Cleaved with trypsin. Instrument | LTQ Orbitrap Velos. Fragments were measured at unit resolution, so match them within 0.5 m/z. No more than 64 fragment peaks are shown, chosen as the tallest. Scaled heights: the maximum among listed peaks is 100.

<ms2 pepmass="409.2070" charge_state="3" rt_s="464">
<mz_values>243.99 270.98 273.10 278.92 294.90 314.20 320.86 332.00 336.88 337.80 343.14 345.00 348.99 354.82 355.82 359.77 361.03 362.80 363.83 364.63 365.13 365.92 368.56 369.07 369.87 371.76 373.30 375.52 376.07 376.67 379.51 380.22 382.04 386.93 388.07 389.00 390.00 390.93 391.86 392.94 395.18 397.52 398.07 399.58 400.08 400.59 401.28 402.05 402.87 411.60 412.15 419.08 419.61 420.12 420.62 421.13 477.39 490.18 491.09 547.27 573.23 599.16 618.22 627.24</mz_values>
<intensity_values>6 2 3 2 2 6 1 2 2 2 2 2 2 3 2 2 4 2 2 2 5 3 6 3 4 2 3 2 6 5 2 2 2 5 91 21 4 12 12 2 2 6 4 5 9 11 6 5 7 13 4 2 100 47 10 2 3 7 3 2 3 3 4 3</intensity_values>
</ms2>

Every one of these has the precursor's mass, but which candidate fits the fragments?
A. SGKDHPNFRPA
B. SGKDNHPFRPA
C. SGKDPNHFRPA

Option C.

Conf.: fairly confident
Fragment annotation:
273.10: b3+
388.07: b4+
389.00: b4+ iso1
419.61: y7++
490.18: y4+
491.09: y4+ iso1
627.24: y5+